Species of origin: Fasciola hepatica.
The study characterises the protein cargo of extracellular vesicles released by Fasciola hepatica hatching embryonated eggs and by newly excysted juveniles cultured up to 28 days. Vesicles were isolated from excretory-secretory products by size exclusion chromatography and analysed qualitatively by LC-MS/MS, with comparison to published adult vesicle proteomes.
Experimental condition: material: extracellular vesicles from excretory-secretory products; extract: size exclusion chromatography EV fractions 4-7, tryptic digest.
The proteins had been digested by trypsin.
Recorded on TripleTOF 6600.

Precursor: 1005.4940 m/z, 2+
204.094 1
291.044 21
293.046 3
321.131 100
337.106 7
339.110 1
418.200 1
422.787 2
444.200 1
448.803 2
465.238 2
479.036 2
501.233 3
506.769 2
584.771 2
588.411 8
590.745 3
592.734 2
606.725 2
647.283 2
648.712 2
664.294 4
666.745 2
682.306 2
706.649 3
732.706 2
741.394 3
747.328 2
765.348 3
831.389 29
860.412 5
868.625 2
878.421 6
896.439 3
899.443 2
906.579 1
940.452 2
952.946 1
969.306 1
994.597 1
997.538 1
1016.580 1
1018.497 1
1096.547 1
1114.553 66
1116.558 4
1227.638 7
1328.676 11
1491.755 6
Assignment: TSSAATYTLPSVPGSSVNDR (0.90)
PTMs: none
Bonds covered: 6 of 19
Protein: Uncharacterized protein (D915_002029, A0A4E0RII0)
Neutral mass: 2008.973 Da
Residues whose order the peaks leave open: T1-A5, P10-V12, P13-R20
Fragment ions: b5 at 418.20, b6-H2O at 501.23, b7-H2O at 664.29, b7 at 682.31, b8-H2O at 765.35, y8 at 831.39, b9-H2O at 878.42, b9 at 896.44, y11-H2O at 1096.55, y11 at 1114.55, y12 at 1227.64, y13 at 1328.68, y14 at 1491.76